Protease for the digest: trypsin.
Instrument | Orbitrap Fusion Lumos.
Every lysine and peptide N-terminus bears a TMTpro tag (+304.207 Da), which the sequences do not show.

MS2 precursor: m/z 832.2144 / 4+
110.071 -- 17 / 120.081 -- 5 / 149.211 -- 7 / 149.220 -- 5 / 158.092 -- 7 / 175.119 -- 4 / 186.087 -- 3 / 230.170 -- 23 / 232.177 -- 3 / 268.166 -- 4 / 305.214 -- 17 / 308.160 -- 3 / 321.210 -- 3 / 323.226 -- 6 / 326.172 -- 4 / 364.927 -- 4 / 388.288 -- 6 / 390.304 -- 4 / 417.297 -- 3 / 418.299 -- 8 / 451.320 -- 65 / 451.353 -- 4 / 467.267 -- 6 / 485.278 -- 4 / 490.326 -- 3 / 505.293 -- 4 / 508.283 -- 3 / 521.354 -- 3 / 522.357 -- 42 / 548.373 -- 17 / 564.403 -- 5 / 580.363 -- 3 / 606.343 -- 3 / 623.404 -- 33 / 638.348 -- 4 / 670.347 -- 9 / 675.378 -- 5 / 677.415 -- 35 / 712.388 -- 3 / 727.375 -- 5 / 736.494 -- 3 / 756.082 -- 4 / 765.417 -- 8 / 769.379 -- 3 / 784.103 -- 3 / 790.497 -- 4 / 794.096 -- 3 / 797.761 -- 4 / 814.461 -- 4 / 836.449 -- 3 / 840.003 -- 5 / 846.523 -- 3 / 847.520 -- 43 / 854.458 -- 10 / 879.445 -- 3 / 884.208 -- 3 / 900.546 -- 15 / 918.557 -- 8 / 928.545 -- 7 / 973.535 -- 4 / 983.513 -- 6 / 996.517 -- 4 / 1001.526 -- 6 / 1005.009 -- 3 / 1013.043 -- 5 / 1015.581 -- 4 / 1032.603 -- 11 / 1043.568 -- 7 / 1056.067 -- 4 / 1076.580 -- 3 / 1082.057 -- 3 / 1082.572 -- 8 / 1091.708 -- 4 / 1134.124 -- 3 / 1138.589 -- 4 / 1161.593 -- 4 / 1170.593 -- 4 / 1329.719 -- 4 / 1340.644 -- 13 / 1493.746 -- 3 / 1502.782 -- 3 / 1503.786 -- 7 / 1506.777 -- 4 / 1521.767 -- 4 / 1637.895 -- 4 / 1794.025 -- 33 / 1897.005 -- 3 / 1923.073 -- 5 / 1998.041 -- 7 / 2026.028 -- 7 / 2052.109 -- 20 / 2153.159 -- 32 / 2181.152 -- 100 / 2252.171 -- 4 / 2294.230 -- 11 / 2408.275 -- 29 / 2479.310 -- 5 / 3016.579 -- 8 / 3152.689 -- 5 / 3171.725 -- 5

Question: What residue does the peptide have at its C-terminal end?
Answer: The residue is lysine (K).

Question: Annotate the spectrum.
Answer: 451.320 is y1 +K, 522.357 is y2 +A, 623.404 is y3 +T, 736.494 is y4 +L, 847.520 is y5 +E[Dehydrated], 918.557 is y6 +A, 1032.603 is y7 +N, 418.299 is b1 +I, 490.326 is b3^2 +KE, 840.003 is b9^2, 1794.025 is b10 +D, 1923.073 is b11 +E, 2052.109 is b12 +E, 2181.152 is b13 +E, 2294.230 is b14 +I, 765.417 is b14^3, 2408.275 is b15 +N, 2479.310 is b16 +A, 900.546 is y6-18, 1015.581 is y7-17, 1082.572 is b13-17^2, 390.304 is a1, 2153.159 is a13, 158.092 is internal-NA-28, 186.087 is internal-NA, 308.160 is internal-E[Dehydrated]LT-18, 326.172 is internal-E[Dehydrated]LT, 305.214 is tag ion

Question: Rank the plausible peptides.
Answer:
#1 IKELTERAEDEEEINAE[Dehydrated]LTAK [strong, 90%]

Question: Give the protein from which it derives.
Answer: Myosin-4 (Myh4, Q5SX39), residues 923 to 943.

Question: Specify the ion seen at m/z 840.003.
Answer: m/z 840.003 = b9^2; the first 9 residues (IKELTERAE), charge 2+.

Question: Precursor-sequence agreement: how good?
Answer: The calculated value is m/z 832.2131, and the resulting error is +1.5 ppm.

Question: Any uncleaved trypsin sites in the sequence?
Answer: missed=2; after K2 and R7.